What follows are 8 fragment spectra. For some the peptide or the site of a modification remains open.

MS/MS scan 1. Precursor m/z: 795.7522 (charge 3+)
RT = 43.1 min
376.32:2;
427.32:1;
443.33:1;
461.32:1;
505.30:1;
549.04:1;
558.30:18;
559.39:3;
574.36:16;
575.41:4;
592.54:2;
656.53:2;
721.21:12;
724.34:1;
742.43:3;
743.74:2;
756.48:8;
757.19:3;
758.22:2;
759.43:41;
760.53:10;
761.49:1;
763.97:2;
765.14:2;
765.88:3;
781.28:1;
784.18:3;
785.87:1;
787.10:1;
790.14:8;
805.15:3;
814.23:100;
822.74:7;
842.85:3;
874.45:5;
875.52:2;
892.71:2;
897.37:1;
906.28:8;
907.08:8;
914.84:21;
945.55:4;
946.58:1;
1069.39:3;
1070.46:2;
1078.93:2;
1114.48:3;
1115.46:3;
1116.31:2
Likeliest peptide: (+229.16)-GRDPSPGLSSQEAN(+0.98)GQPTK(+229.16), 98%
Explained intensity: 76%
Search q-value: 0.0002
Residues the ladder does not order: G1-D3, P4-Q11, G15-Q16, P17-K19
Fragment annotation:
376.32:2 ?;
427.32:1 ?;
443.33:1 ?;
461.32:1 ?;
505.30:1 ?;
549.04:1 ?;
558.30:18 b3;
559.39:3 b3 M+1;
574.36:16 y3;
575.41:4 y3 M+1;
592.54:2 ?;
656.53:2 b11++;
721.21:12 b12++;
724.34:1 ?;
742.43:3 ?;
743.74:2 ?;
756.48:8 b13++;
757.19:3 ?;
758.22:2 ?;
759.43:41 y5;
760.53:10 y5 M+1;
761.49:1 ?;
763.97:2 ?;
765.14:2 ?;
765.88:3 ?;
781.28:1 ?;
784.18:3 ?;
785.87:1 ?;
787.10:1 ?;
790.14:8 ?;
805.15:3 ?;
814.23:100 b14++;
822.74:7 ?;
842.85:3 ?;
874.45:5 y6;
875.52:2 y6 M+1;
892.71:2 ?;
897.37:1 ?;
906.28:8 b16++;
907.08:8 ?;
914.84:21 y16++;
945.55:4 y7;
946.58:1 y7 M+1;
1069.39:3 ?;
1070.46:2 ?;
1078.93:2 ?;
1114.48:3 ?;
1115.46:3 ?;
1116.31:2 ?

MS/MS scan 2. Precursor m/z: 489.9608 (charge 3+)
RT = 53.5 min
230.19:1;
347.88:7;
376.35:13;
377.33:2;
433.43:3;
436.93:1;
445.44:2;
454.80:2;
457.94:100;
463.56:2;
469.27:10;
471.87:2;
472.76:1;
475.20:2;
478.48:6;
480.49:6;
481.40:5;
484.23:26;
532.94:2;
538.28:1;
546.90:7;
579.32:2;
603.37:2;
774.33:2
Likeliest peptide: (+229.16)-LHVN(+0.98)GNNIK(+229.16), 95%
Explained intensity: 34%
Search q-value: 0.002
Residues the ladder does not order: L1-H2, G5-N6, N7-I8
Fragment annotation:
230.19:1 ?;
347.88:7 b4++;
376.35:13 y1 or b5++;
377.33:2 ?;
433.43:3 b6++;
436.93:1 ?;
445.44:2 y6++;
454.80:2 ?;
457.94:100 ?;
463.56:2 ?;
469.27:10 ?;
471.87:2 ?;
472.76:1 ?;
475.20:2 ?;
478.48:6 ?;
480.49:6 b2;
481.40:5 ?;
484.23:26 prec-H2O+++;
532.94:2 ?;
538.28:1 ?;
546.90:7 b8++;
579.32:2 b3;
603.37:2 y3;
774.33:2 y5

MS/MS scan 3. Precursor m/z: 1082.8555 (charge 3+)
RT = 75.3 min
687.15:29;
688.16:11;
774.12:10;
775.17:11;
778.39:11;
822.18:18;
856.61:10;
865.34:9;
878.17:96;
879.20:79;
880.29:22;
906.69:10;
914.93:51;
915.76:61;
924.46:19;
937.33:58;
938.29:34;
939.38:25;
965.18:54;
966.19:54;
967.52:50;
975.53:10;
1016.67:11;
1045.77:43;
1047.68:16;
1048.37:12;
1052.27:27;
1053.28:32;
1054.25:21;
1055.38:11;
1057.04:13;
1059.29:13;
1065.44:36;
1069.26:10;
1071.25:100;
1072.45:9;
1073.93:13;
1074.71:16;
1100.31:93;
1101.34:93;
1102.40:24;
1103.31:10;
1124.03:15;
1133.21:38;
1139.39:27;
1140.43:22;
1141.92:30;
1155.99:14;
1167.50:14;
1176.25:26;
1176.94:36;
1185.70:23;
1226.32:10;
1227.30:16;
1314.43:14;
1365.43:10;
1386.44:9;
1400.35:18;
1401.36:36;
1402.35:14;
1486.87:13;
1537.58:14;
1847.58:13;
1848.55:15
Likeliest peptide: (+229.16)-SSLGLSYYPTSSTSSVSSSSSSPSSW(+31.99)LTR, 35%; else other, 65%
Fragment annotation:
687.15:29 b5;
688.16:11 b5 M+1;
774.12:10 b6;
775.17:11 ?;
778.39:11 ?;
822.18:18 ?;
856.61:10 ?;
865.34:9 b15-H2O++;
878.17:96 y7;
879.20:79 ?;
880.29:22 ?;
906.69:10 ?;
914.93:51 b16-H2O++;
915.76:61 ?;
924.46:19 ?;
937.33:58 b7;
938.29:34 b7 M+1;
939.38:25 ?;
965.18:54 y8;
966.19:54 ?;
967.52:50 b17++;
975.53:10 ?;
1016.67:11 ?;
1045.77:43 ?;
1047.68:16 ?;
1048.37:12 ?;
1052.27:27 y9;
1053.28:32 ?;
1054.25:21 ?;
1055.38:11 ?;
1057.04:13 ?;
1059.29:13 ?;
1065.44:36 ?;
1069.26:10 ?;
1071.25:100 ?;
1072.45:9 ?;
1073.93:13 y21++;
1074.71:16 ?;
1100.31:93 b8;
1101.34:93 ?;
1102.40:24 ?;
1103.31:10 ?;
1124.03:15 ?;
1133.21:38 ?;
1139.39:27 y10;
1140.43:22 y10 M+1;
1141.92:30 b21++;
1155.99:14 ?;
1167.50:14 ?;
1176.25:26 ?;
1176.94:36 ?;
1185.70:23 ?;
1226.32:10 y11;
1227.30:16 ?;
1314.43:14 ?;
1365.43:10 y26++;
1386.44:9 ?;
1400.35:18 y13;
1401.36:36 ?;
1402.35:14 ?;
1486.87:13 ?;
1537.58:14 ?;
1847.58:13 ?;
1848.55:15 ?

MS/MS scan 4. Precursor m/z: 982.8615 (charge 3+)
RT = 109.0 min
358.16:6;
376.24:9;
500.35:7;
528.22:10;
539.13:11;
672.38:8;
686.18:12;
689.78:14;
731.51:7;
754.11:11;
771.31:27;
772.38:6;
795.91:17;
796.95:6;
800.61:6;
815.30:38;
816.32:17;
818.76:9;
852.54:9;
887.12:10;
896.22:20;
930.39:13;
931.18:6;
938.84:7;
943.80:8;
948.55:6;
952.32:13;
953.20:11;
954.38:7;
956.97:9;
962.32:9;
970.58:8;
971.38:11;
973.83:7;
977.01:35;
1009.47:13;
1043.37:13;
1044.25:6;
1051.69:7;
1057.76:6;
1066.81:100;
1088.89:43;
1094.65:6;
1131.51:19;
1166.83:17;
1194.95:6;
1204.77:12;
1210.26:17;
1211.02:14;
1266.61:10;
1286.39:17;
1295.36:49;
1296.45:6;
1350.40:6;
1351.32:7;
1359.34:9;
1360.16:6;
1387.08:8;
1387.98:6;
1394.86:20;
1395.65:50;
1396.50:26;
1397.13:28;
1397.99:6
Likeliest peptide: (+229.16)-QGLSGVPILSEEELSLLDEFYK(+229.16) with a sodium ion in place of a proton (+21.982 Da); the site is not settled, 90%
Fragment annotation:
358.16:6 ?;
376.24:9 y1;
500.35:7 a3;
528.22:10 b3;
539.13:11 y2;
672.38:8 b5;
686.18:12 y3;
689.78:14 ?;
731.51:7 ?;
754.11:11 ?;
771.31:27 b6;
772.38:6 b6 M+1;
795.91:17 b13++;
796.95:6 ?;
800.61:6 ?;
815.30:38 y4;
816.32:17 y4 M+1;
818.76:9 y11++;
852.54:9 b14++;
887.12:10 b15-H2O++;
896.22:20 b15++;
930.39:13 y5;
931.18:6 ?;
938.84:7 ?;
943.80:8 ?;
948.55:6 ?;
952.32:13 b16++;
953.20:11 ?;
954.38:7 ?;
956.97:9 ?;
962.32:9 ?;
970.58:8 ?;
971.38:11 ?;
973.83:7 ?;
977.01:35 prec-H2O+++;
1009.47:13 b17++;
1043.37:13 y6;
1044.25:6 y6 M+1;
1051.69:7 ?;
1057.76:6 ?;
1066.81:100 b18++;
1088.89:43 y16++;
1094.65:6 b9;
1131.51:19 b19++;
1166.83:17 y18++;
1194.95:6 ?;
1204.77:12 b20++;
1210.26:17 y19++;
1211.02:14 ?;
1266.61:10 y20++;
1286.39:17 ?;
1295.36:49 y21++;
1296.45:6 ?;
1350.40:6 ?;
1351.32:7 ?;
1359.34:9 ?;
1360.16:6 ?;
1387.08:8 ?;
1387.98:6 ?;
1394.86:20 ?;
1395.65:50 ?;
1396.50:26 ?;
1397.13:28 ?;
1397.99:6 ?

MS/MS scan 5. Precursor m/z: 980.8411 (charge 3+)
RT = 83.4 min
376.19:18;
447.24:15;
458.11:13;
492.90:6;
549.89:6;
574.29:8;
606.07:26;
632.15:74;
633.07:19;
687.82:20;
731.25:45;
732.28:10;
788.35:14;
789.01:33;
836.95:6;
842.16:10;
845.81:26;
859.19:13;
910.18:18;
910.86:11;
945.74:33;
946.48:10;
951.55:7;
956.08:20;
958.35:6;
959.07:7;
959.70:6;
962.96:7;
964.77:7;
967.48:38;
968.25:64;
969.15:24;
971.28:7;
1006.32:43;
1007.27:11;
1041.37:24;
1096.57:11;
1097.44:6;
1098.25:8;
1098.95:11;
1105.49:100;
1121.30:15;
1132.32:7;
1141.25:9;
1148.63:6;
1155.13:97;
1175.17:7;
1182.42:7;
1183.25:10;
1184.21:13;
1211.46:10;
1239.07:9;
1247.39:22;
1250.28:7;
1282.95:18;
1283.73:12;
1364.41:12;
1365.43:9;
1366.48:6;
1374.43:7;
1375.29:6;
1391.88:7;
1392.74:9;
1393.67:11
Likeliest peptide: (+229.16)-TSRPENAIIYSNN(+0.98)EDFQVGQAK(+229.16), 50%; else (+229.16)-TSRPENAIIYSN(+0.98)NEDFQVGQAK(+229.16), 45%
Fragment annotation under the best match:
376.19:18 y1;
447.24:15 y2;
458.11:13 ?;
492.90:6 ?;
549.89:6 b8++;
574.29:8 b3;
606.07:26 b9++;
632.15:74 y4;
633.07:19 y4 M+1;
687.82:20 b10++;
731.25:45 y5;
732.28:10 y5 M+1;
788.35:14 b12++;
789.01:33 ?;
836.95:6 b13-H2O++;
842.16:10 ?;
845.81:26 b13++;
859.19:13 y6;
910.18:18 b14++;
910.86:11 ?;
945.74:33 ?;
946.48:10 ?;
951.55:7 ?;
956.08:20 ?;
958.35:6 ?;
959.07:7 ?;
959.70:6 ?;
962.96:7 ?;
964.77:7 ?;
967.48:38 b15++ or b7-H2O;
968.25:64 ?;
969.15:24 ?;
971.28:7 ?;
1006.32:43 y7;
1007.27:11 y7 M+1;
1041.37:24 b16++;
1096.57:11 b17-H2O++;
1097.44:6 ?;
1098.25:8 b8;
1098.95:11 ?;
1105.49:100 b17++;
1121.30:15 y8;
1132.32:7 ?;
1141.25:9 ?;
1148.63:6 ?;
1155.13:97 b18++;
1175.17:7 ?;
1182.42:7 ?;
1183.25:10 b19++;
1184.21:13 y19++;
1211.46:10 b9;
1239.07:9 ?;
1247.39:22 b20++;
1250.28:7 y9;
1282.95:18 b21++;
1283.73:12 ?;
1364.41:12 ?;
1365.43:9 ?;
1366.48:6 ?;
1374.43:7 b10;
1375.29:6 b10 M+1;
1391.88:7 ?;
1392.74:9 ?;
1393.67:11 ?

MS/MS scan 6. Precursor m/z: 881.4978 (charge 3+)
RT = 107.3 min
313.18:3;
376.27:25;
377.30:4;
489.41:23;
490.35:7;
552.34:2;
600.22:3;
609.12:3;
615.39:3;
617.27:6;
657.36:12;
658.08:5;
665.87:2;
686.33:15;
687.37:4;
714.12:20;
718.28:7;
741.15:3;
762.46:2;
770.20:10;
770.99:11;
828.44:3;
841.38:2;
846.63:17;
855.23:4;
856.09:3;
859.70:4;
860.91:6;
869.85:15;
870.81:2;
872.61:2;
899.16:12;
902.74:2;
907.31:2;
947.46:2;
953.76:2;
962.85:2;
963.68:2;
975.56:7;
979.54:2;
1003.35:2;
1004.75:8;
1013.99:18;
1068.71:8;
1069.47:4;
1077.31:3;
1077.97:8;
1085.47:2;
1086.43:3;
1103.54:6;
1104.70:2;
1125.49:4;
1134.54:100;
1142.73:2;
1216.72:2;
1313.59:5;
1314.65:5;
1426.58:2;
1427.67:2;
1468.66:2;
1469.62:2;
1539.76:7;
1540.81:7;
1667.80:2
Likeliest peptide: (+229.16)-PYPVPTSDNILIQEQTQLK(+229.16), 99%
Explained intensity: 72%
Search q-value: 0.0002
Residues the ladder does not order: P1-V4, P5-I10
Fragment annotation:
313.18:3 ?;
376.27:25 y1;
377.30:4 y1 M+1;
489.41:23 y2;
490.35:7 ?;
552.34:2 y7++;
600.22:3 ?;
609.12:3 ?;
615.39:3 ?;
617.27:6 y3;
657.36:12 b10++;
658.08:5 ?;
665.87:2 ?;
686.33:15 b4;
687.37:4 b4 M+1;
714.12:20 b11++;
718.28:7 y4;
741.15:3 ?;
762.46:2 ?;
770.20:10 b12++ or y11-H2O++;
770.99:11 ?;
828.44:3 y5-H2O;
841.38:2 ?;
846.63:17 y5;
855.23:4 ?;
856.09:3 ?;
859.70:4 ?;
860.91:6 ?;
869.85:15 ?;
870.81:2 ?;
872.61:2 ?;
899.16:12 b14++;
902.74:2 ?;
907.31:2 ?;
947.46:2 ?;
953.76:2 ?;
962.85:2 b15++;
963.68:2 ?;
975.56:7 y6;
979.54:2 ?;
1003.35:2 ?;
1004.75:8 ?;
1013.99:18 b16++;
1068.71:8 ?;
1069.47:4 ?;
1077.31:3 ?;
1077.97:8 b17++;
1085.47:2 ?;
1086.43:3 ?;
1103.54:6 y7;
1104.70:2 y7 M+1;
1125.49:4 ?;
1134.54:100 b18++;
1142.73:2 ?;
1216.72:2 y8;
1313.59:5 b10;
1314.65:5 b10 M+1;
1426.58:2 b11;
1427.67:2 b11 M+1;
1468.66:2 ?;
1469.62:2 ?;
1539.76:7 b12;
1540.81:7 b12 M+1;
1667.80:2 b13

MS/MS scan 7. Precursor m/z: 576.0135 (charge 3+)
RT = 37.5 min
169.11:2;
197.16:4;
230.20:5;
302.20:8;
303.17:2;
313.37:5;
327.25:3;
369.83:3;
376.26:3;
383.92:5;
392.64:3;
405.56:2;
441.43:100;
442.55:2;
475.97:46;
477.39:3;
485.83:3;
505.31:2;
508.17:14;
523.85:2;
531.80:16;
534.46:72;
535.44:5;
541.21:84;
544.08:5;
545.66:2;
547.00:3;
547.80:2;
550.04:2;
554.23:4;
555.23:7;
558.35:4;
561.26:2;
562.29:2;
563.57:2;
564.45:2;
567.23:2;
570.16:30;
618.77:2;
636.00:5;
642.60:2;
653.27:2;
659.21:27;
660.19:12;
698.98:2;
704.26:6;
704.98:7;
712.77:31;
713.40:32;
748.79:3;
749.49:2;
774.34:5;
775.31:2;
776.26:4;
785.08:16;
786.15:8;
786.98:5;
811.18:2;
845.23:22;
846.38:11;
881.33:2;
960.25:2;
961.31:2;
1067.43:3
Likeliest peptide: (+229.16)-RAPVIDADK(+229.16)PVS, 99%
Explained intensity: 64%
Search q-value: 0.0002
Residues the ladder does not order: R1-P3
Fragment annotation:
169.11:2 ?;
197.16:4 ?;
230.20:5 ?;
302.20:8 y3;
303.17:2 ?;
313.37:5 ?;
327.25:3 b4++;
369.83:3 ?;
376.26:3 ?;
383.92:5 ?;
392.64:3 ?;
405.56:2 ?;
441.43:100 b6++;
442.55:2 ?;
475.97:46 ?;
477.39:3 ?;
485.83:3 ?;
505.31:2 ?;
508.17:14 b10+++;
523.85:2 ?;
531.80:16 ?;
534.46:72 b8++;
535.44:5 ?;
541.21:84 b11+++;
544.08:5 ?;
545.66:2 ?;
547.00:3 ?;
547.80:2 ?;
550.04:2 ?;
554.23:4 b3;
555.23:7 ?;
558.35:4 ?;
561.26:2 ?;
562.29:2 ?;
563.57:2 ?;
564.45:2 ?;
567.23:2 ?;
570.16:30 prec-H2O+++;
618.77:2 ?;
636.00:5 ?;
642.60:2 ?;
653.27:2 b4;
659.21:27 y4;
660.19:12 y4 M+1;
698.98:2 ?;
704.26:6 ?;
704.98:7 ?;
712.77:31 ?;
713.40:32 b9++;
748.79:3 ?;
749.49:2 ?;
774.34:5 y5;
775.31:2 y5 M+1;
776.26:4 ?;
785.08:16 ?;
786.15:8 ?;
786.98:5 ?;
811.18:2 ?;
845.23:22 y6;
846.38:11 y6 M+1;
881.33:2 b6;
960.25:2 y7;
961.31:2 ?;
1067.43:3 b8

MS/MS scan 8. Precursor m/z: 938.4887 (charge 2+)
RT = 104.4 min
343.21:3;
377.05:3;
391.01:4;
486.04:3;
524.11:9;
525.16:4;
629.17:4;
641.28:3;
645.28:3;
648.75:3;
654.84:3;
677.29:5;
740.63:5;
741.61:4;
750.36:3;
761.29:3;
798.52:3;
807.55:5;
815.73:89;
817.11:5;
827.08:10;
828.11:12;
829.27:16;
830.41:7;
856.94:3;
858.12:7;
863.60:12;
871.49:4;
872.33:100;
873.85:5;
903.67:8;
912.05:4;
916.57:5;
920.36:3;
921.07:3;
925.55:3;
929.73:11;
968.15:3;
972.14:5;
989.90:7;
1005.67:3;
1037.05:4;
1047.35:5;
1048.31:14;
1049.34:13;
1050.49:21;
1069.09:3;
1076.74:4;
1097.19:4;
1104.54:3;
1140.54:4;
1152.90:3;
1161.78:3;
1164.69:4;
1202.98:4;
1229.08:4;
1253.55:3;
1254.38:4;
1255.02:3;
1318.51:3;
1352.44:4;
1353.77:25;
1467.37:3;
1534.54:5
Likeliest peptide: (+229.16)-ITGQSLGYGFVNYID, 70%; else other, 30%
Fragment annotation:
343.21:3 b1;
377.05:3 ?;
391.01:4 ?;
486.04:3 ?;
524.11:9 y4;
525.16:4 ?;
629.17:4 b4;
641.28:3 ?;
645.28:3 ?;
648.75:3 ?;
654.84:3 ?;
677.29:5 ?;
740.63:5 ?;
741.61:4 ?;
750.36:3 ?;
761.29:3 ?;
798.52:3 ?;
807.55:5 ?;
815.73:89 ?;
817.11:5 ?;
827.08:10 y7;
828.11:12 ?;
829.27:16 b6;
830.41:7 b6 M+1;
856.94:3 ?;
858.12:7 ?;
863.60:12 ?;
871.49:4 ?;
872.33:100 ?;
873.85:5 ?;
903.67:8 ?;
912.05:4 ?;
916.57:5 ?;
920.36:3 ?;
921.07:3 ?;
925.55:3 ?;
929.73:11 ?;
968.15:3 ?;
972.14:5 ?;
989.90:7 ?;
1005.67:3 ?;
1037.05:4 ?;
1047.35:5 y9;
1048.31:14 ?;
1049.34:13 ?;
1050.49:21 ?;
1069.09:3 ?;
1076.74:4 ?;
1097.19:4 ?;
1104.54:3 ?;
1140.54:4 ?;
1152.90:3 ?;
1161.78:3 ?;
1164.69:4 ?;
1202.98:4 ?;
1229.08:4 ?;
1253.55:3 b10;
1254.38:4 ?;
1255.02:3 ?;
1318.51:3 ?;
1352.44:4 b11;
1353.77:25 ?;
1467.37:3 ?;
1534.54:5 ?

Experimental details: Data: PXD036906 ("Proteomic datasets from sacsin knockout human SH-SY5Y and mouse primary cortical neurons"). The material is from Mus musculus. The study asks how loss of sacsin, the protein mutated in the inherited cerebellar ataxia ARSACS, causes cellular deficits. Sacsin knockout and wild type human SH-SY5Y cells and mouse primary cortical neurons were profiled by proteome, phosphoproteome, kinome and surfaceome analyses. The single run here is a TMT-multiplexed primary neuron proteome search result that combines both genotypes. The digestion used trypsin. Fragmentation used: CID. Fragments were measured at unit resolution, so match them within 0.5 m/z.